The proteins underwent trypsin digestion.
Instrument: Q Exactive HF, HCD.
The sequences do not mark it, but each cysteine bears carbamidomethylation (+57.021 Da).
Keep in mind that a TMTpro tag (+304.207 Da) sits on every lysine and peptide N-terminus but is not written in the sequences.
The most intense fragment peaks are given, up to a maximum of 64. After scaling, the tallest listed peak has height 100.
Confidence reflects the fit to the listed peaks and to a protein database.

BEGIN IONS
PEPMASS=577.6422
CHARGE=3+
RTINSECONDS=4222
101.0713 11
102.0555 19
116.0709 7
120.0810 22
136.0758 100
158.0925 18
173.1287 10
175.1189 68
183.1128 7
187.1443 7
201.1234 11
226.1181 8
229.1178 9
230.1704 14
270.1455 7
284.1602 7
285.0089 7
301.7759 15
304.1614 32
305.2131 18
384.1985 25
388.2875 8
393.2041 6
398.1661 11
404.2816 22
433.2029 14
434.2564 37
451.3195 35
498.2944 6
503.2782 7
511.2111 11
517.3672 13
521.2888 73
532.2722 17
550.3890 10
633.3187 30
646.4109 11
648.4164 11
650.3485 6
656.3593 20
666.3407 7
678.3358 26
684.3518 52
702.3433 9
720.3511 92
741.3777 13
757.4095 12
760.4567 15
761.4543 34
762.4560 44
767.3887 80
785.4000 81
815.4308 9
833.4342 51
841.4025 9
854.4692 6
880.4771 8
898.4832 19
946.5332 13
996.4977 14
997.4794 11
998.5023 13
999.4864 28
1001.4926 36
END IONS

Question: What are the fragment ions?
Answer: 175.1189 y1+ | 304.1614 y2+ | 433.2029 y3+ | 532.2722 y4+ | 633.3187 y5+ | 720.3511 y6+ | 833.4342 y7+ | 434.2564 b1+ | 521.2888 b2+ | 684.3518 b3+ | 785.4000 b4+ | 898.4832 b5+ | 158.0925 y1-NH3+ | 702.3433 y6-H2O+ | 815.4308 y7-H2O+ | 503.2782 b2-H2O+ | 666.3407 b3-H2O+ | 767.3887 b4-H2O+ | 880.4771 b5-H2O+ | 656.3593 a3+ | 757.4095 a4+ | 173.1287 LS-CO internal | 183.1128 LS-H2O internal | 201.1234 LS internal | 229.1178 VE internal | 102.0555 imm(E) | 136.0758 imm(Y) | 305.2131 whole tag

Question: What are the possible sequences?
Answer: ESYTILSTVEER - 0.99

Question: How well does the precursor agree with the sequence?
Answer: The m/z should be 577.6426 in theory, so the error is -0.6 ppm.